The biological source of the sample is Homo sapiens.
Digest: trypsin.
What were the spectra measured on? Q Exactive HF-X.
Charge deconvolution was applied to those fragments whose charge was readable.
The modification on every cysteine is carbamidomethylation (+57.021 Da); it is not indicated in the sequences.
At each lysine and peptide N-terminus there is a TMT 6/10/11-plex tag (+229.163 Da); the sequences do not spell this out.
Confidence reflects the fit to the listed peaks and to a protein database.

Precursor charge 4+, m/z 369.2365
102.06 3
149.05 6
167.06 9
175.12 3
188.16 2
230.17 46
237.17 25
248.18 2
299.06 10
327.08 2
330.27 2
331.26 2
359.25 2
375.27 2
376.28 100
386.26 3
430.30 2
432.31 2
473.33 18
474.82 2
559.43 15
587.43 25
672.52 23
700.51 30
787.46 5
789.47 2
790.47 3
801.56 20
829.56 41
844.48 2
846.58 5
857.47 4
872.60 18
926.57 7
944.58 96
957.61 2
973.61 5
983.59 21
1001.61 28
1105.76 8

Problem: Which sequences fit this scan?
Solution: KLEDGPK (very strong)

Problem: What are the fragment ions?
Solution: E immonium (102.06) | cleaved tag (230.17) | y2^2 (237.17) | y1-NH3 (359.25) | y1 (376.28) | y2 (473.33) | a1 (559.43) | b1 (587.43) | a2 (672.52) | b2 (700.51) | a3 (801.56) | b3 (829.56) | b4-H2O (926.57) | b4 (944.58) | a5 (973.61) | b5-H2O (983.59) | b5 (1001.61)

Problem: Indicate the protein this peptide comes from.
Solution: Elongation factor 1-alpha 1 (EEF1A1, P68104), residues 386 to 392 (shared; other genes: 1).